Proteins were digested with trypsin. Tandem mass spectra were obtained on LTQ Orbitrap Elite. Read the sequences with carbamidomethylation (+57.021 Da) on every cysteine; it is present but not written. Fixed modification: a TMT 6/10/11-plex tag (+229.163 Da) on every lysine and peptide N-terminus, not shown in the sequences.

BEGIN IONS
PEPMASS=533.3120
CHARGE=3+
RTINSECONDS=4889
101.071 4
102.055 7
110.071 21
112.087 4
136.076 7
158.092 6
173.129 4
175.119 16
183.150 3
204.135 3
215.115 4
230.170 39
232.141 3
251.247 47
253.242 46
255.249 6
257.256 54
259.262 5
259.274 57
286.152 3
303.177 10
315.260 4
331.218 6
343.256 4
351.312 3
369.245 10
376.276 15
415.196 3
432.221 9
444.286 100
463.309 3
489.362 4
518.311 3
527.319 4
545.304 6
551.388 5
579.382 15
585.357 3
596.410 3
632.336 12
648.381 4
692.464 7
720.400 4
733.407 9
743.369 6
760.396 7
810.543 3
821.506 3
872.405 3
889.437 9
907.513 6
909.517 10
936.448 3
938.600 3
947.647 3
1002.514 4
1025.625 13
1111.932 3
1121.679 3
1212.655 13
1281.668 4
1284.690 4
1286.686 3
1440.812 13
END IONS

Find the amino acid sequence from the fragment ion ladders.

For the precursor at m/z 533.3120 in charge state 3+, the neutral mass is 1596.914 Da.

y series, C-terminal residue first, counted from water plus a proton (19.018):
y1 175.119: +156.101 = R
y2 232.141: +57.022 = G
y3 303.177: +71.036 = A
y4 432.221: +129.044 = E
y5 545.304: +113.083 = L/I
y6 632.336: +87.032 = S
y7 760.396: +128.060 = Q
y8 889.437: +129.041 = E
y9 1002.514: +113.077 = L/I
y11 1212.655: +210.141 = a gap consistent with L/I + P
Delta (MH+ - last y): 385.27 = R with the terminal +229.16

Partial sequence: R<gap 210.141>LEQSLEAGR. L is written for L/I.

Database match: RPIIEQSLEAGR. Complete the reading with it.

PI accounts for the 210.141 gap (calc. 210.137).
Peptide mass: 1596.915 Da (calculated).

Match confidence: 0.99
Fragment ions: 230.17 -> tag ion, 175.12 -> y1, 579.38 -> b3-NH3, 1212.66 -> y11, 632.34 -> y6, 303.18 -> y3, 889.44 -> y8, 432.22 -> y4, 760.40 -> y7, 692.46 -> b4-NH3, 102.06 -> immonium E, 743.37 -> y7-NH3, 545.30 -> y5, 158.09 -> y1-NH3, 1002.51 -> y9, 215.12 -> y2-NH3, 648.38 -> b9^2, 527.32 -> b7^2, 112.09 -> immonium R-NH3, 101.07 -> immonium Q, 518.31 -> b7-H2O^2, 415.20 -> y4-NH3, 596.41 -> b3, 821.51 -> b5-NH3, 286.15 -> y3-NH3, 232.14 -> y2, 872.41 -> y8-NH3